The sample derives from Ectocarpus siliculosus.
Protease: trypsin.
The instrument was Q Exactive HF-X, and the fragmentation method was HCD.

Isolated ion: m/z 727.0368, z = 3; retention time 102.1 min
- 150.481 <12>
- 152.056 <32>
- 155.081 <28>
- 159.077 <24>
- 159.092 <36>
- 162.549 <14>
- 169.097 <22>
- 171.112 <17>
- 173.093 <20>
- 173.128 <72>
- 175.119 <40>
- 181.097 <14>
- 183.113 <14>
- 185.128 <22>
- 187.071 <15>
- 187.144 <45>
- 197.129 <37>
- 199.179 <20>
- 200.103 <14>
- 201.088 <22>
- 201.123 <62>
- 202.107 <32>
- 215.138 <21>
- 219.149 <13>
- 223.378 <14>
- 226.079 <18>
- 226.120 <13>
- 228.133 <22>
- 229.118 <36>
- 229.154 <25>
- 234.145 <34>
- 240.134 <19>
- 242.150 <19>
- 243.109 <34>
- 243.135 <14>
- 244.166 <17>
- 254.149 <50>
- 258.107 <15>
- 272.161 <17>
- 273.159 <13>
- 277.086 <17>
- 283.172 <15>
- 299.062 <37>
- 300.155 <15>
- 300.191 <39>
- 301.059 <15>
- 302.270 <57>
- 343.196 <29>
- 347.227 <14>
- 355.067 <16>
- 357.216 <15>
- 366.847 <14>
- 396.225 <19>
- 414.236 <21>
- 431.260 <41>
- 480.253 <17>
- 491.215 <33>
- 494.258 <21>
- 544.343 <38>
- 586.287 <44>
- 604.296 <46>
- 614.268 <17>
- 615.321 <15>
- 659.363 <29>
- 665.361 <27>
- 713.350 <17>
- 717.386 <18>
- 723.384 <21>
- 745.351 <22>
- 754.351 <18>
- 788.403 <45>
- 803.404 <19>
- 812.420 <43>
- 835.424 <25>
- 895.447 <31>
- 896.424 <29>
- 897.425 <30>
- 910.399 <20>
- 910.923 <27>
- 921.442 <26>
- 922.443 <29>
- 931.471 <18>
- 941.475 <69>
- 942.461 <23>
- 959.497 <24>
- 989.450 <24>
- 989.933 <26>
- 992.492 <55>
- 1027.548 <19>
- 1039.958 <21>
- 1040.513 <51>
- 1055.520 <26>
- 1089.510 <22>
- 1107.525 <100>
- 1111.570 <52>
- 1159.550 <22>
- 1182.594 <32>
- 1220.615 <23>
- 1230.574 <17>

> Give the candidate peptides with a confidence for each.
{"TLM[Oxidation]ELLNQLDGFEDLGQVK": "99%"}

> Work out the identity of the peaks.
187.144 a2, 197.129 b2-H2O, 215.138 b2, 229.154 y2-NH3, 357.216 y3-NH3, 414.236 y4-NH3, 431.260 y4, 491.215 b4, 544.343 y5, 586.287 b5-H2O, 604.296 b5, 659.363 y6, 717.386 b6, 788.403 y7, 941.475 b8-H2O, 942.461 b8-NH3, 959.497 b8, 992.492 y9, 1089.510 y10-H2O, 1107.525 y10, 1220.615 y11

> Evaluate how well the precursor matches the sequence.
The m/z calculates to 727.0366, so the error is +0.3 ppm.

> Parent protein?
AAA+ ATPase domain-containing protein (Esi_0098_0041, D7G9F8), residues 261 to 279.